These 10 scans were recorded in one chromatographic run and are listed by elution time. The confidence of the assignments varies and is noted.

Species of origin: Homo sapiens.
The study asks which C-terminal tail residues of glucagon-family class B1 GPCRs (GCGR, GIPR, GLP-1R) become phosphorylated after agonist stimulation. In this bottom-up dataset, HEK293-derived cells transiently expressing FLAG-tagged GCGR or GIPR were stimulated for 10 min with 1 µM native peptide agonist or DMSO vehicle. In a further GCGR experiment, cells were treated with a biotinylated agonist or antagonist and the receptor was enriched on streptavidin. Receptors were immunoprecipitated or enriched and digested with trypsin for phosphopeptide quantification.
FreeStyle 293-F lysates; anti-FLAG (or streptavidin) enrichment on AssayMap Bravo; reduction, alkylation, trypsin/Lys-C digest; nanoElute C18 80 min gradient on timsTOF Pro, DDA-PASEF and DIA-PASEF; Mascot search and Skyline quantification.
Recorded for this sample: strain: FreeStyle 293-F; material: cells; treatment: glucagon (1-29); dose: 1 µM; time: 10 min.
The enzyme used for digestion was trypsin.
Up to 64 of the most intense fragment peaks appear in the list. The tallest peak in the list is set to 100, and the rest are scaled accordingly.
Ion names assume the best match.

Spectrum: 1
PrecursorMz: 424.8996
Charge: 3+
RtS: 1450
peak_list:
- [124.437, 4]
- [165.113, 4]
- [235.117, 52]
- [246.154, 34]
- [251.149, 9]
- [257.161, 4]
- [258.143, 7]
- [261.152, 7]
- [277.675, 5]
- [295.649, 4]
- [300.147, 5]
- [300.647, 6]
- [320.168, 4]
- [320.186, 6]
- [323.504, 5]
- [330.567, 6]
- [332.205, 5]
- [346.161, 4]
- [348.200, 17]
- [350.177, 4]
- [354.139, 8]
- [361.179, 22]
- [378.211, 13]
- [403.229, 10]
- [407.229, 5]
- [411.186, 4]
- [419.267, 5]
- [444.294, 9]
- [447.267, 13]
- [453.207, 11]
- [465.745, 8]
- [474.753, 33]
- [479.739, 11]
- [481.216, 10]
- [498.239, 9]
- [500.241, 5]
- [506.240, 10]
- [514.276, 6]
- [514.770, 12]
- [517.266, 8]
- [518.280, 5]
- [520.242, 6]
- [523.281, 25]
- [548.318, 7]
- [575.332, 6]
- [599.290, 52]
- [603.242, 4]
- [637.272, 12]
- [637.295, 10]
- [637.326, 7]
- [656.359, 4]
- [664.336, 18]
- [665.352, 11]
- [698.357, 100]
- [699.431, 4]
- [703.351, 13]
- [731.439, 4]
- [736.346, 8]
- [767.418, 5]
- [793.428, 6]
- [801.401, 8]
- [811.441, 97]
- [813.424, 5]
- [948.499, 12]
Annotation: {"y2": 246.15, "y3": 361.18, "y4": 498.24, "y5": 599.29, "y5++": 300.15, "y6": 698.36, "y7": 811.44, "y8": 948.50, "y8++": 474.75, "y9++": 523.28, "b5": 575.33, "b9++": 514.28, "y4-NH3": 481.22, "y7-H2O": 793.43, "y8-H2O++": 465.75, "y9-NH3++": 514.77, "int PH": 235.12, "int HL": 251.15, "int IPH": 348.20, "int THD": 354.14, "int PHLV": 447.27, "int VTHD": 453.21, "int PHLVT": 548.32}
Peptide call: [+57.0215]-GIPHLVTHDAR (leaning)

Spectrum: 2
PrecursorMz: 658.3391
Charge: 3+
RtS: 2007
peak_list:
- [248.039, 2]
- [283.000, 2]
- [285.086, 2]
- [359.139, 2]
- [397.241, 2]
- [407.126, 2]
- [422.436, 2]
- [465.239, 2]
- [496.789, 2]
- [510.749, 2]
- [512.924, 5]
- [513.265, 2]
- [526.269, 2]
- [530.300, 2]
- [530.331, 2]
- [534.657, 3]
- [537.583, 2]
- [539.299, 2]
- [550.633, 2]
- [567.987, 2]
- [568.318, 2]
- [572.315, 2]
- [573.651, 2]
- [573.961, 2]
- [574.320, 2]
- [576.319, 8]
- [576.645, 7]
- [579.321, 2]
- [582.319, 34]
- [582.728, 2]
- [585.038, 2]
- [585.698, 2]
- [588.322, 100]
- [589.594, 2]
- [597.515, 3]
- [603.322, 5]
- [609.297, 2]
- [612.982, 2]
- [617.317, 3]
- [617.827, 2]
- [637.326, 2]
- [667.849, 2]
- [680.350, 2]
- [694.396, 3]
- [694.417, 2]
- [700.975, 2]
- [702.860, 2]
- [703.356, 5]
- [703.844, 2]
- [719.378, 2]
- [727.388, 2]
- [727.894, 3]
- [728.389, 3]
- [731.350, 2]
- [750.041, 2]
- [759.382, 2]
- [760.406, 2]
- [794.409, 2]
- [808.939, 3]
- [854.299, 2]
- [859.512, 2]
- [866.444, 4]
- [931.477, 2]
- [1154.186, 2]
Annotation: {"y6": 794.41, "y11++": 727.89, "b8++": 526.27, "y11-NH3++": 719.38}
Peptide call: LNQYFQKEKIQGE[+57.0215]YK (doubtful); [+57.0215]-LNQYFQKEKIQGEYK (doubtful)
Too few site-determining ions to place the modification firmly.

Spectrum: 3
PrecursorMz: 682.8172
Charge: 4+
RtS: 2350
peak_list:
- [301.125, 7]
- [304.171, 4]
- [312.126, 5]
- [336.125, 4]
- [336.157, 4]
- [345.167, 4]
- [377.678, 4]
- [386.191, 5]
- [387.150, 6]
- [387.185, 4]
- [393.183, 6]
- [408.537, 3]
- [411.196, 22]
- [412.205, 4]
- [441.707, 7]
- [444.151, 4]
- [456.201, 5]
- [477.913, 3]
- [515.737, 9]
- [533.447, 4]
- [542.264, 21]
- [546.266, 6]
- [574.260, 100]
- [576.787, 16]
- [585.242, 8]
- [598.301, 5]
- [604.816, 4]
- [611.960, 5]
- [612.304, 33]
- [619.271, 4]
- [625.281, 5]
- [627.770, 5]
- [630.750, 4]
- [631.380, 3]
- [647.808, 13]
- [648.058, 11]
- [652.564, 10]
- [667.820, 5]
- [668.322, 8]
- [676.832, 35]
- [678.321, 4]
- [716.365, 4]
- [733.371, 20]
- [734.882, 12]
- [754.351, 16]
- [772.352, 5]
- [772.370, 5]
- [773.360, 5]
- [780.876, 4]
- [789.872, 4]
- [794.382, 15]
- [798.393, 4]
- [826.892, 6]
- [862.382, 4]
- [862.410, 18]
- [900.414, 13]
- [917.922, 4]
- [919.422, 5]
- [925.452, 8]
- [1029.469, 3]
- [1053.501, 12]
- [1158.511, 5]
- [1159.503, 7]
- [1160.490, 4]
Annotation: {"y4": 542.26, "y8++": 515.74, "y19+++": 773.36, "b3": 312.13, "b4": 411.20, "b5": 574.26, "b6++": 336.16, "b7": 772.37, "b8": 900.41, "b9": 1029.47, "b10": 1158.51, "b4-H2O": 393.18, "b7-H2O": 754.35, "b7-H2O++": 377.68, "b8-H2O++": 441.71, "b11-NH3++": 627.77, "a5": 546.27, "precursor-H2O++++": 678.32, "int QEE": 387.15}
Peptide call: HSSVYPTQEELEAVQNM[+57.0215]VSHTER (doubtful)

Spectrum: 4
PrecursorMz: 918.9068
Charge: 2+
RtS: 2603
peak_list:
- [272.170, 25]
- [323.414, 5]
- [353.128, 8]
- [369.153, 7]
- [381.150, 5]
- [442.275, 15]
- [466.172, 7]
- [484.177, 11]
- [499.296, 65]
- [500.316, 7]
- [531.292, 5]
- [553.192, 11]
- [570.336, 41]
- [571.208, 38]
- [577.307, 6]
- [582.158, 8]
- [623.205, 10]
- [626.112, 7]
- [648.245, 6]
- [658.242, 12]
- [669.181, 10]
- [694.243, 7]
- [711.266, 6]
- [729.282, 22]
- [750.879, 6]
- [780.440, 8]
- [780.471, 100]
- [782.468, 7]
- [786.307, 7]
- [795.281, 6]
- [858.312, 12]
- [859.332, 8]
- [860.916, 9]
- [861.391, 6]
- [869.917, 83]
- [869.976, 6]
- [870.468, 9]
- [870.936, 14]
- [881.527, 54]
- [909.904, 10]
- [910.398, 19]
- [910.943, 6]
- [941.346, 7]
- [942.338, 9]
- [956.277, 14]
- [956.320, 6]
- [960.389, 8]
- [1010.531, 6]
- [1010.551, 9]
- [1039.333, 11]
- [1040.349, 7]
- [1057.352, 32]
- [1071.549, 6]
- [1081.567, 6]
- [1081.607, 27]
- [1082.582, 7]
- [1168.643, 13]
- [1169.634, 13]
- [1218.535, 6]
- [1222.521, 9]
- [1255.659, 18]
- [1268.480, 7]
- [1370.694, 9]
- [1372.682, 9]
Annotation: {"y2": 272.17, "y4": 442.28, "y5": 499.30, "y6": 570.34, "y8": 780.47, "y9": 881.53, "y10": 1010.55, "y11": 1081.61, "y12": 1168.64, "y13": 1255.66, "y14": 1370.69, "b6": 582.16, "b7": 669.18, "b11": 1057.35, "b5-H3PO4": 369.15, "b6-H3PO4": 484.18, "b7-H3PO4": 571.21, "b8-H3PO4": 658.24, "b9-H3PO4": 729.28, "b10-H3PO4": 858.31, "b11-H2O": 1039.33, "precursor-H3PO4++": 869.92, "precursor-H2O++": 909.90, "precursor-NH3++": 910.40}
Peptide call: GGGS[+79.9663]QDSSAETPLAGGLPR (fairly confident)
Calculated monoisotopic mass: 1835.8051 Da
Error: -3.3 ppm
Bond coverage: 11 of 18
Protein match: Glucagon receptor (GCGR, P47871)
Location: 453-471

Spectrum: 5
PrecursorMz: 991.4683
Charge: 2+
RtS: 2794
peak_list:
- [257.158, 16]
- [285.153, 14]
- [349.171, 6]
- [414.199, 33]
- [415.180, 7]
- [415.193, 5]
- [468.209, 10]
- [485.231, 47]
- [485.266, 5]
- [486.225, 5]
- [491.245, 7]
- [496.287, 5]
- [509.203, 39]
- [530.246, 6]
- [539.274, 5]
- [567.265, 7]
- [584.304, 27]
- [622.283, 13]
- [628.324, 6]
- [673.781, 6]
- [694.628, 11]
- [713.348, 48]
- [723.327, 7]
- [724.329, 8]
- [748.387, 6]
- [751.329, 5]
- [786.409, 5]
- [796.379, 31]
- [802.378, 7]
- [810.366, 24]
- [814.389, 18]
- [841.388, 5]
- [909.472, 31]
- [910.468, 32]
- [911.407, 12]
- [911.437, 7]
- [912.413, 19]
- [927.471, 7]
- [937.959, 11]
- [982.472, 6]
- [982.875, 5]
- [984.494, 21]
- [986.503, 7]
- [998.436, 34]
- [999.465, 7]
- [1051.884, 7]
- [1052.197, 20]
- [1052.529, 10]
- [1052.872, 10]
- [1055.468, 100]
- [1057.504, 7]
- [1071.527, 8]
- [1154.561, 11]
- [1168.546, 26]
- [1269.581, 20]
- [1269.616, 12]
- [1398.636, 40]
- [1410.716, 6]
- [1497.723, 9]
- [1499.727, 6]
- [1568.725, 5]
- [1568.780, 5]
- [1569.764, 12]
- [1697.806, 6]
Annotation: {"y3": 349.17, "y4": 509.20, "y5": 622.28, "y6": 723.33, "y7": 810.37, "y8": 911.41, "y9": 998.44, "y10": 1055.47, "y11": 1168.55, "y12": 1269.62, "y13": 1398.64, "y14": 1497.72, "y15": 1568.73, "y16": 1697.81, "b2": 285.15, "b3": 414.20, "b4": 485.23, "b5": 584.30, "b6": 713.35, "b7": 814.39, "b8": 927.47, "b9": 984.49, "b10": 1071.53, "b4-NH3": 468.21, "b7-H2O": 796.38, "b8-H2O": 909.47, "b8-NH3": 910.47, "b11-H2O": 1154.56, "a2": 257.16, "precursor-H2O++": 982.47}
Peptide call: [+57.0215]-NLEAVETLGSTSTIC[+57.0215]SDK (leaning)

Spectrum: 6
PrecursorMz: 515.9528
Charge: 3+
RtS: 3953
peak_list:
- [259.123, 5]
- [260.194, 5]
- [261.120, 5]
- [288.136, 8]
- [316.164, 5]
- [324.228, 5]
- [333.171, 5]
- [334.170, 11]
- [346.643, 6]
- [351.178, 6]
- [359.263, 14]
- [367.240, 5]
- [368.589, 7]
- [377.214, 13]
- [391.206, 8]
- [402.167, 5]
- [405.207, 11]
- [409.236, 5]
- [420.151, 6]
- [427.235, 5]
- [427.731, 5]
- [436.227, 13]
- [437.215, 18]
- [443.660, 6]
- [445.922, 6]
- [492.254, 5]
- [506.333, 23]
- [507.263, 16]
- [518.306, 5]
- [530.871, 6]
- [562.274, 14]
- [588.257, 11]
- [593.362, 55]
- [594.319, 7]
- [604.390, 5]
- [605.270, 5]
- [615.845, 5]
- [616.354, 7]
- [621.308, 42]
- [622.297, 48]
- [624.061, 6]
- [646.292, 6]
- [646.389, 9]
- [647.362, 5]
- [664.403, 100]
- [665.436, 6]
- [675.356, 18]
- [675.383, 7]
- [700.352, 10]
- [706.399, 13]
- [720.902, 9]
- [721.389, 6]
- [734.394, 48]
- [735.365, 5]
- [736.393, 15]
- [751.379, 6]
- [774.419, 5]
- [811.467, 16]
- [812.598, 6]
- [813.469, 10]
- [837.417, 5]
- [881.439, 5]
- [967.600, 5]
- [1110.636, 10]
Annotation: {"y2": 260.19, "y3": 359.26, "y4": 506.33, "y5": 593.36, "y6": 664.40, "y7": 811.47, "b4": 436.23, "b5": 507.26, "b6": 621.31, "b7": 734.39, "y6-H2O": 646.39, "y6-NH3": 647.36, "a7": 706.40}
Peptide call: NAIHANLFASFVLK selected as M+1 (tentative); NAIHAN[+0.9840]LFASFVLK (doubtful)
A deamidated peptide is hard to tell from a heavier isotope of the unmodified one.
Protein match: Glucagon receptor (GCGR, P47871)
Location: 174-187

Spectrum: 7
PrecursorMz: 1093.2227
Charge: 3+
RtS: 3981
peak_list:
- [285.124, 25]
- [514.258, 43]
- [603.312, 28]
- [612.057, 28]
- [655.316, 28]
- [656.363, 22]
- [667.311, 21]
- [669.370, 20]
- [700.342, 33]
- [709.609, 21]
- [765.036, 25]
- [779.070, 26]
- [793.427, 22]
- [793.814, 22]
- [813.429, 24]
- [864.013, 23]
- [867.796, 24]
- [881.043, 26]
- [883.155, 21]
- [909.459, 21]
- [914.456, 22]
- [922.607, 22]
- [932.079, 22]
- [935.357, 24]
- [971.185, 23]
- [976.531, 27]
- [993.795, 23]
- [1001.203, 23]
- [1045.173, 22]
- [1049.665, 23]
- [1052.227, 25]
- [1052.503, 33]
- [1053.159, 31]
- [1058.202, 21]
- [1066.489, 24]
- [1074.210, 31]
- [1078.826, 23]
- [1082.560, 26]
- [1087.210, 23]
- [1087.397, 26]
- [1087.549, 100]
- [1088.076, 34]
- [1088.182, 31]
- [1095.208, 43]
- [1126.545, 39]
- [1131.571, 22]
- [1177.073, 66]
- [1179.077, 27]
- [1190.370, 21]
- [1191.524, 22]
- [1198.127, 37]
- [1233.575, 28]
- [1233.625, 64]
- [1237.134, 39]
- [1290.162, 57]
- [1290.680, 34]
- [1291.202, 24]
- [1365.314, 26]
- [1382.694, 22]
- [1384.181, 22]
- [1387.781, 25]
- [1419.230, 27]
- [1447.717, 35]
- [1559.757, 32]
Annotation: none made
Peptide call: none found

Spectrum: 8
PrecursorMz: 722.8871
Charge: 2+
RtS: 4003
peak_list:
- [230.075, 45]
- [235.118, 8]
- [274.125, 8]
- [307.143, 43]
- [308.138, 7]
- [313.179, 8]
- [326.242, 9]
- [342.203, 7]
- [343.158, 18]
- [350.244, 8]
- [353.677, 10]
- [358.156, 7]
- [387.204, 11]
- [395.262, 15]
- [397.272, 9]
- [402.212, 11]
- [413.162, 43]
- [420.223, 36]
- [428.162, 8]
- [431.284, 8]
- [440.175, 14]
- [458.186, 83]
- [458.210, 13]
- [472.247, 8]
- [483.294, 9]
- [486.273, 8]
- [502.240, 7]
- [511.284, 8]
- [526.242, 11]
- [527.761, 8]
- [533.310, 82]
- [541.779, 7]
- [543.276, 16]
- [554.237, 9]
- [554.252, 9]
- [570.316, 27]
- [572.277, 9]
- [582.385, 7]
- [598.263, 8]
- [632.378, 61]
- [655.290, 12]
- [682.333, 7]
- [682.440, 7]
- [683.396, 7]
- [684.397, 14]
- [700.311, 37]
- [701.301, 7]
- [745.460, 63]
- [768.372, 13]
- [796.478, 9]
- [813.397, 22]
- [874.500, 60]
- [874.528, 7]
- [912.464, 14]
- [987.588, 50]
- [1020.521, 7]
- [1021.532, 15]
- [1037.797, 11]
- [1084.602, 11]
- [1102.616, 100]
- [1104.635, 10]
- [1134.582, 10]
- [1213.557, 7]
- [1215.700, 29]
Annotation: {"y2": 307.14, "y3": 420.22, "y4": 533.31, "y5": 632.38, "y6": 745.46, "y7": 874.50, "y8": 987.59, "y9": 1102.62, "y10": 1215.70, "b2": 230.08, "b3": 343.16, "b4": 458.19, "b6": 700.31, "b7": 813.40, "b8": 912.46, "y9-H2O": 1084.60, "b4-H2O": 440.18, "int LVL": 326.24, "int LDL": 342.20, "int LLC[+57.0215]": 387.20, "int VLLC[+57.0215]": 486.27}
Peptide call: [+57.0215]-GDLDLELVLLC[+57.0215]K (leaning)

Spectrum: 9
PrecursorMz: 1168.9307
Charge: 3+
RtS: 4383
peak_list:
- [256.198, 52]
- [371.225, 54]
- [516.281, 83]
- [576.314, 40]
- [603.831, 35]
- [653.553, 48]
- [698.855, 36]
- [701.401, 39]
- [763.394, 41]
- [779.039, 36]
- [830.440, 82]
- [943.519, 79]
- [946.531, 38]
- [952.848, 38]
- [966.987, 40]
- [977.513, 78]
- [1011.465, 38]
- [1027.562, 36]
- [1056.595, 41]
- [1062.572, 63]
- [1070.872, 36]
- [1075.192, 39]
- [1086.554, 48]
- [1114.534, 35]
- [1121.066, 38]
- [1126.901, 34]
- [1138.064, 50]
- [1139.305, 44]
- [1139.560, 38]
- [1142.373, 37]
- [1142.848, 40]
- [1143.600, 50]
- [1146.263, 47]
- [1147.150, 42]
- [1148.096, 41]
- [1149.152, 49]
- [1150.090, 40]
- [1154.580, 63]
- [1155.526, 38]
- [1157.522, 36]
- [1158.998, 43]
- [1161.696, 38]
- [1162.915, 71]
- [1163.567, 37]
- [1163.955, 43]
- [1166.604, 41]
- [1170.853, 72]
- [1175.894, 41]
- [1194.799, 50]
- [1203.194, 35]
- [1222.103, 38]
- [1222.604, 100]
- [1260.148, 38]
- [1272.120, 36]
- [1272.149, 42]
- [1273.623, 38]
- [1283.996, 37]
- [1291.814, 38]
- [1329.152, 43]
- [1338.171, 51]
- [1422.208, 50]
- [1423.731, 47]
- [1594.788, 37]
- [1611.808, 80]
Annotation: {"y7": 830.44, "y8": 943.52, "y9": 1056.60, "y17++": 977.51, "y20++": 1121.07, "y22++": 1222.10, "y26++": 1422.21, "b3": 371.23, "b6": 763.39, "b9": 1062.57, "b20++": 1138.06, "b24++": 1338.17, "b4-H2O": 516.28, "b24-H2O++": 1329.15, "a2": 256.20, "precursor-H2O+++": 1162.92, "y22++ isotope": 1222.60}
Peptide call: [+57.0215]-LLSYQTSLVSDGETWHVMGISSLLPSLEAWK (tentative)

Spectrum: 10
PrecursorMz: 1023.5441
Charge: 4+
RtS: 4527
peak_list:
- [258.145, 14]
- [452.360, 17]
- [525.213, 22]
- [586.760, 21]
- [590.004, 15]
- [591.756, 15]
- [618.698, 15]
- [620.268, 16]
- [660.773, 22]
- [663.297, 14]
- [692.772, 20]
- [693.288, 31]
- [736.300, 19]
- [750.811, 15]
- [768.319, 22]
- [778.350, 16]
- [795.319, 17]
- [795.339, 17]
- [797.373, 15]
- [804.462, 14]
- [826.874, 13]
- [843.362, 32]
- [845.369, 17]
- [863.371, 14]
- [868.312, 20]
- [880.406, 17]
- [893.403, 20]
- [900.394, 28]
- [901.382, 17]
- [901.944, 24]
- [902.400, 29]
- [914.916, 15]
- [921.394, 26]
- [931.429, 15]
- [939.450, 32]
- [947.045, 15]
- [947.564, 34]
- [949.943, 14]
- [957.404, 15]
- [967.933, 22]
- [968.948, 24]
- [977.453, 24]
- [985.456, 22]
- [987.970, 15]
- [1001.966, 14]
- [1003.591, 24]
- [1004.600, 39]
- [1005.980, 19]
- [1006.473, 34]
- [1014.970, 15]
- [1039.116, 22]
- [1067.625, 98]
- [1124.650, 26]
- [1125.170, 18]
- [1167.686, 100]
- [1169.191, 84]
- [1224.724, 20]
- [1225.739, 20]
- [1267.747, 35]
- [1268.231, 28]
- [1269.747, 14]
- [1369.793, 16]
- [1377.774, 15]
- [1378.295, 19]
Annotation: {"y17++": 947.05, "y18++": 1003.59, "y19++": 1039.12, "y20++": 1067.63, "y22++": 1167.69, "y24++": 1267.75, "y26++": 1377.77, "b7": 843.36, "int TVG": 258.15}
Peptide call: MYSSFQVMYTVGYSLSLGALLLALAILGGLSKLH[+57.0215]C[+57.0215]TR (doubtful)